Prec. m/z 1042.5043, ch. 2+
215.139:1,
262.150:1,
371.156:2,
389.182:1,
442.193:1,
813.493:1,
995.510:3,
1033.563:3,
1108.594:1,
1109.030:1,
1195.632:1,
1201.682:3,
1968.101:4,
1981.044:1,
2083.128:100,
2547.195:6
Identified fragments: y9 995.51; y10 1108.59; y11 1195.63; b4 371.16; b5 442.19
Proposed peptides:
1. [Formyl]-VGDAAQM[Oxidation]TASLGASYEVLTR (35%)
Neutral mass: 2082.994 Da

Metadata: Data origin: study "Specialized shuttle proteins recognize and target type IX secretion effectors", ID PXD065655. This sample is of Flavobacterium johnsoniae origin. The sample: strain: CJ1827 (streptomycin-resistant derivative of ATCC 17061); material: cell lysate; medium: Casitone Yeast Extract (CYE); extract: anti-GFP co-immunoprecipitation after DSSO cross-linking. The proteins underwent trypsin digestion. Tandem mass spectra were obtained on Q Exactive Plus. Where isotope peaks gave a fragment's charge, it was converted to its singly charged m/z.